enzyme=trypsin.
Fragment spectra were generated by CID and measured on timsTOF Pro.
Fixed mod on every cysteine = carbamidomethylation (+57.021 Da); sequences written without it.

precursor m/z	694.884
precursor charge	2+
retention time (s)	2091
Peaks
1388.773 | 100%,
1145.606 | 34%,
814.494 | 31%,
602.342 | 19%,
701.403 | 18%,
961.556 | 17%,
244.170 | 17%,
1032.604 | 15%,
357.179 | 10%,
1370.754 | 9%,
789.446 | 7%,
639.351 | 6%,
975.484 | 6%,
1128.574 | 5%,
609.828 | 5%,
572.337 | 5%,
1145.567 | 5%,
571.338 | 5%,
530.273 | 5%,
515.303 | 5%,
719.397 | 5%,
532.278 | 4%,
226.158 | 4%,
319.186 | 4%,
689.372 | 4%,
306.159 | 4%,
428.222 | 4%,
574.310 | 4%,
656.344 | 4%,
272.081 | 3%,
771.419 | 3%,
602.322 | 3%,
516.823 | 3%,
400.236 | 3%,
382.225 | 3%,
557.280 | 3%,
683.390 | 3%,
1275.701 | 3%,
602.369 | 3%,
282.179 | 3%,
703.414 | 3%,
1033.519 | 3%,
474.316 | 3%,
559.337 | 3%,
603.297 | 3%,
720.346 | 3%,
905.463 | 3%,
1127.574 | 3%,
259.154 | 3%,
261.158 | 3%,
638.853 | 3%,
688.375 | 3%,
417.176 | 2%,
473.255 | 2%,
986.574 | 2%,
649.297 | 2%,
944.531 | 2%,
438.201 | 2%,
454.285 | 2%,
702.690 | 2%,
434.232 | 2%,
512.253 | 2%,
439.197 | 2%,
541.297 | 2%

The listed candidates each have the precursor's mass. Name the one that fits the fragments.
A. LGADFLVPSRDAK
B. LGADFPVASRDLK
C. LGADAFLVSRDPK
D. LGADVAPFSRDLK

Pick C, LGADAFLVSRDPK. Count of matched b and y ions: 4 for A, 5 for B, 13 for C and 5 for D.

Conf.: 0.99
Fragment matches: y2-H2O 226.158, y2 244.170, b4 357.179, b5 428.222, y4 515.303, b6-H2O 557.280, y10^2 574.310, y5 602.322, y11^2 609.828, y6-H2O 683.390, b7 688.375, y6 701.403, y7 814.494, y8-NH3 944.531, y8 961.556, y9 1032.604, b11-H2O 1127.574, b11-NH3 1128.574, b11 1145.606, y12 1275.701, precursor 1388.773